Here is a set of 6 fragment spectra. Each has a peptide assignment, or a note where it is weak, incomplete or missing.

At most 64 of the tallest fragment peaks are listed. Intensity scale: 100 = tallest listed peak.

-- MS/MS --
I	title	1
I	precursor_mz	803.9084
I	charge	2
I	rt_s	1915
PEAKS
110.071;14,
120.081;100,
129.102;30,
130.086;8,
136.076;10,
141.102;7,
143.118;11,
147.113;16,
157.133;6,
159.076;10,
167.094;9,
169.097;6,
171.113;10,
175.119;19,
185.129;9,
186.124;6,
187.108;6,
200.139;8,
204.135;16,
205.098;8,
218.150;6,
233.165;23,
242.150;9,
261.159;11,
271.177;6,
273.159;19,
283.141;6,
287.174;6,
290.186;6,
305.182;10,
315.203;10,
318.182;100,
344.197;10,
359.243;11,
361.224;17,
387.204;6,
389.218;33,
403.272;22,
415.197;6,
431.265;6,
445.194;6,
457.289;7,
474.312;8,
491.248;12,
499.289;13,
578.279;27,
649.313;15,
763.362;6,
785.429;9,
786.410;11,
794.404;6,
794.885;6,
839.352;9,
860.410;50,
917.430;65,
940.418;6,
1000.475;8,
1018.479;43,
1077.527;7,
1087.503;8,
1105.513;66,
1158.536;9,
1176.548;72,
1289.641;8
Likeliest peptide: LGFIASTGPNASE(cam)SAK (high)
Matched intensity: 75%
Precursor neutral mass: 1605.802 Da
Assigned peaks:
| m/z | ion |
|---|---|
| 120.08 | imm. F |
| 129.10 | y1-18 |
| 130.09 | y1-17 |
| 143.12 | a2 |
| 147.11 | y1 |
| 157.13 | internal IA-28 |
| 159.08 | internal AS |
| 171.11 | b2 |
| 185.13 | internal IA |
| 200.14 | y2-18 |
| 205.10 | internal GF |
| 218.15 | y2 |
| 233.17 | internal FI-28 |
| 261.16 | internal FI |
| 283.14 | internal PNA |
| 287.17 | y3-18 |
| 290.19 | a3 |
| 305.18 | y3 |
| 318.18 | b3 |
| 389.22 | internal GFIA |
| 403.27 | a4 |
| 431.27 | b4 |
| 491.25 | y4 |
| 578.28 | y5 |
| 649.31 | y6 |
| 763.36 | y7 |
| 860.41 | y8 |
| 917.43 | y9 |
| 1000.48 | y10-18 |
| 1018.48 | y10 |
| 1087.50 | y11-18 |
| 1105.51 | y11 |
| 1158.54 | y12-18 |
| 1176.55 | y12 |
| 1289.64 | y13 |

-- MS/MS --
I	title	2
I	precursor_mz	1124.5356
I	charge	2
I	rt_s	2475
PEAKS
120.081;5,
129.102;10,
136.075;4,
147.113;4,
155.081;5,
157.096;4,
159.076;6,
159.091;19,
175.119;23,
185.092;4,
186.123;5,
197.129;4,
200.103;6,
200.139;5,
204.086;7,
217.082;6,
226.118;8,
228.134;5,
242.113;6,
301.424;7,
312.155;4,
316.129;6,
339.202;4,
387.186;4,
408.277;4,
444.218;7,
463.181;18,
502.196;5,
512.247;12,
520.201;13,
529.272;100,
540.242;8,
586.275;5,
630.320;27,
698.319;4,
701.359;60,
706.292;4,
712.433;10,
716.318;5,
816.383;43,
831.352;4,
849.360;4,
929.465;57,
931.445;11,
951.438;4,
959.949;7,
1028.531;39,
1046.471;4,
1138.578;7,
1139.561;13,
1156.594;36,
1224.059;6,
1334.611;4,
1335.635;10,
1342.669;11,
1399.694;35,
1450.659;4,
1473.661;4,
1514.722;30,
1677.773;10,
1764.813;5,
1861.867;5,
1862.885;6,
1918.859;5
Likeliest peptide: TDLGPSYN(deam)GWQVLDATPQER (high)
Matched intensity: 82%
Precursor neutral mass: 2247.057 Da
Assigned peaks:
| m/z | ion |
|---|---|
| 136.08 | imm. Y |
| 155.08 | internal GP |
| 157.10 | internal PS-28 |
| 159.09 | imm. W |
| 175.12 | y1 |
| 185.09 | internal PS |
| 200.14 | internal QV-28 |
| 217.08 | b2 |
| 226.12 | internal PQ |
| 228.13 | internal QV |
| 242.11 | internal GPS |
| 312.16 | b3-18 |
| 387.19 | b4 |
| 463.18 | internal PSYN(deam) |
| 512.25 | y4-17 |
| 520.20 | internal PSYN(deam)G |
| 529.27 | y4 |
| 630.32 | y5 |
| 701.36 | y6 |
| 716.32 | b7-18 |
| 816.38 | y7 |
| 831.35 | b8-18 |
| 849.36 | b8 |
| 929.47 | y8 |
| 931.45 | y16^2 |
| 951.44 | y17-17^2 |
| 959.95 | y17^2 |
| 1028.53 | y9 |
| 1138.58 | y10-18 |
| 1139.56 | y10-17 |
| 1156.59 | y10 |
| 1342.67 | y11 |
| 1399.69 | y12 |
| 1514.72 | y13 |
| 1677.77 | y14 |
| 1764.81 | y15 |
| 1861.87 | y16 |
| 1862.89 | y16 iso1 |

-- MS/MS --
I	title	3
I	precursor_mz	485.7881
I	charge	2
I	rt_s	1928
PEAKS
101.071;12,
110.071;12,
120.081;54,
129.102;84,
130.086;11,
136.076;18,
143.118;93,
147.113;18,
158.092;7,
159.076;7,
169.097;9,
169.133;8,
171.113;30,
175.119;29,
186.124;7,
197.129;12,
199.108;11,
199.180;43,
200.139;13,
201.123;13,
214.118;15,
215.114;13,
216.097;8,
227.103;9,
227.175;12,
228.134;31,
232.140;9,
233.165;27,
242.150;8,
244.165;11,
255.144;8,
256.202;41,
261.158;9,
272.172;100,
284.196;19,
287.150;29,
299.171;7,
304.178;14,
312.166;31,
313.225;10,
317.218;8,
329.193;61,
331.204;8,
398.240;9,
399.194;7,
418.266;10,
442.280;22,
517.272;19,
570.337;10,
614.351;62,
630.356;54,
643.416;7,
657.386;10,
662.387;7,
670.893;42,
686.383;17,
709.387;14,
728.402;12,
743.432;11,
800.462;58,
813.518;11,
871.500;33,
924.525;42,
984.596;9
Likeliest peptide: VAGILE(cam)VGR (high)
Matched intensity: 29%
Precursor neutral mass: 969.562 Da
Assigned peaks:
| m/z | ion |
|---|---|
| 143.12 | a2 |
| 158.09 | y1-17 |
| 171.11 | b2 |
| 175.12 | y1 |
| 200.14 | a3 |
| 215.11 | y2-17 |
| 228.13 | b3 |
| 232.14 | y2 |
| 242.15 | internal AGI |
| 284.20 | internal GIL |
| 331.20 | y3 |
| 517.27 | y4 |
| 630.36 | y5 |
| 800.46 | y7 |
| 871.50 | y8 |

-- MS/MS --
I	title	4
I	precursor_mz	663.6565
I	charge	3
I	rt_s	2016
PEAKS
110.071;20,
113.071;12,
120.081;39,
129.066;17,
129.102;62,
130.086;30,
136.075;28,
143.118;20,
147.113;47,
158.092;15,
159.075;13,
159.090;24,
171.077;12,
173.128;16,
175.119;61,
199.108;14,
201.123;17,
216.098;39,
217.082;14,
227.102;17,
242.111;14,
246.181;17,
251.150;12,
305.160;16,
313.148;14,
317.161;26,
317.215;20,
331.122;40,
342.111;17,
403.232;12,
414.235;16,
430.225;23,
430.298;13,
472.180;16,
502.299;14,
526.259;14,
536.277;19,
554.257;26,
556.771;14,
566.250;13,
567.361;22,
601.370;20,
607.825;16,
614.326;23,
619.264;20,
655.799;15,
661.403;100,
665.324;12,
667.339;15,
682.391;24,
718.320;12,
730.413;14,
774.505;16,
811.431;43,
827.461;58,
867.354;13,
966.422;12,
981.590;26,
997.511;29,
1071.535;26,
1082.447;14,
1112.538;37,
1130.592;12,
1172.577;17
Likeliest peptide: (cam)-TTAVC(cam)QVTDEPEVVVER (high)
Matched intensity: 24%
Precursor neutral mass: 1987.948 Da
Assigned peaks:
| m/z | ion |
|---|---|
| 158.09 | y1-17 |
| 159.08 | b1 |
| 175.12 | y1 |
| 242.11 | b2-18 |
| 313.15 | b3-18 |
| 403.23 | y3 |
| 414.24 | y7^2 |
| 430.23 | b4 |
| 502.30 | y4 |
| 536.28 | y9^2 |
| 601.37 | y5 |
| 718.32 | b6 |
| 730.41 | y6 |
| 827.46 | y7 |
| 1071.54 | y9 |
| 1172.58 | y10 |

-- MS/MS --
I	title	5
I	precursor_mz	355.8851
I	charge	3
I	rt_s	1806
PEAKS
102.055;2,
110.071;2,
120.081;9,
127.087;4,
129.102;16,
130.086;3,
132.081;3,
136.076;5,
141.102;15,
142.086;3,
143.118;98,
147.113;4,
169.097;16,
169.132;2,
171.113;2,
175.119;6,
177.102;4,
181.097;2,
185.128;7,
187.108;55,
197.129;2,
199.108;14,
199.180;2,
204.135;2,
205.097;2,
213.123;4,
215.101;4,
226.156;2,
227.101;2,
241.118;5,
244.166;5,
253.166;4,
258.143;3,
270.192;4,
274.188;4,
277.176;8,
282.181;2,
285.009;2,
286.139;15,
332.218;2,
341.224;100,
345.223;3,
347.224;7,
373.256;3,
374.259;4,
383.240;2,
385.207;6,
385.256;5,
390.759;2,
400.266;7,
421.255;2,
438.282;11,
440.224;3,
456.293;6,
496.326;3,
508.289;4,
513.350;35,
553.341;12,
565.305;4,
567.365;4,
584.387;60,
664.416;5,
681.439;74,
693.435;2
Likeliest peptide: (cam)-IDVPALRPK (moderate) or ID(cam)VPALRPK (very low)
These differ only in where the modification sits.
Precursor neutral mass: 1064.633 Da
Assigned peaks under the best match:
| m/z | ion |
|---|---|
| 129.10 | y1-18 |
| 130.09 | y1-17 |
| 141.10 | internal PA-28 |
| 143.12 | a1 |
| 147.11 | y1 |
| 169.10 | internal PA |
| 169.13 | internal VP-28 |
| 171.11 | b1 |
| 185.13 | internal AL |
| 187.11 | internal DV-28 |
| 197.13 | internal VP |
| 215.10 | internal DV |
| 226.16 | y2-18 |
| 244.17 | y2 |
| 258.14 | a2 |
| 270.19 | internal LR |
| 282.18 | internal PAL |
| 286.14 | b2 |
| 341.22 | y6^2 |
| 383.24 | y3-17 |
| 385.21 | b3 |
| 390.76 | y7^2 |
| 400.27 | y3 |
| 438.28 | internal PALR |
| 496.33 | y4-17 |
| 513.35 | y4 |
| 567.37 | y5-17 |
| 584.39 | y5 |
| 664.42 | y6-17 |
| 681.44 | y6 |

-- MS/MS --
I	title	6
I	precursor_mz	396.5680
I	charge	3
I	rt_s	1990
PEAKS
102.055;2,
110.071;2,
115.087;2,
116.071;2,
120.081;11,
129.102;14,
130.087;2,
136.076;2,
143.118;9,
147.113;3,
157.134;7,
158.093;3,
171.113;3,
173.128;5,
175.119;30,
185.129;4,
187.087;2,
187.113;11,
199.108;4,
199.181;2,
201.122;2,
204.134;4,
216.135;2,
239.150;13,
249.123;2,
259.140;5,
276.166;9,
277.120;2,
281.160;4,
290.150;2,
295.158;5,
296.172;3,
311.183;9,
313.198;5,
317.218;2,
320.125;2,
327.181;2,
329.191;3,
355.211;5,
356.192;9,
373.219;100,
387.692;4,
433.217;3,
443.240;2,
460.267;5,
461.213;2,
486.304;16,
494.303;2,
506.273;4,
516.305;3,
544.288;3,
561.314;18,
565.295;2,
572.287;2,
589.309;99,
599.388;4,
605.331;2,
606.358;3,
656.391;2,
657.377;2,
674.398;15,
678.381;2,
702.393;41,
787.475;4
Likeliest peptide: (cam)-VRFEILPTR (high)
Matched intensity: 79%
Precursor neutral mass: 1186.682 Da
Assigned peaks:
| m/z | ion |
|---|---|
| 102.06 | imm. E |
| 120.08 | imm. F |
| 129.10 | a1 |
| 158.09 | y1-17 |
| 171.11 | internal PT-28 |
| 175.12 | y1 |
| 187.11 | y3^2 |
| 199.11 | internal PT |
| 249.12 | internal FE-28 |
| 259.14 | y2-17 |
| 276.17 | y2 |
| 277.12 | internal FE |
| 295.16 | b4^2 |
| 296.17 | b2-17 |
| 313.20 | b2 |
| 355.21 | y3-18 |
| 356.19 | y3-17 |
| 373.22 | y3 |
| 433.22 | internal RFE |
| 443.24 | b3-17 |
| 460.27 | b3 |
| 486.30 | y4 |
| 516.31 | y8^2 |
| 561.31 | a4 |
| 572.29 | b4-17 |
| 589.31 | b4 |
| 599.39 | y5 |
| 674.40 | a5 |
| 702.39 | b5 |

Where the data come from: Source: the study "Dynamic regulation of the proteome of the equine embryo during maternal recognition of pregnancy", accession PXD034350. The sample material stems from Equus caballus. Embryo samples concentrated on 10K Amicon filters, short SDS-PAGE, in-gel reduction, alkylation, LysC and trypsin digestion; nano-LC on a 50 cm C18 EasySpray column coupled to a Q Exactive HF-X, data-dependent acquisition, MaxQuant analysis. Proteins were digested with trypsin. MS2 fragmentation method: HCD.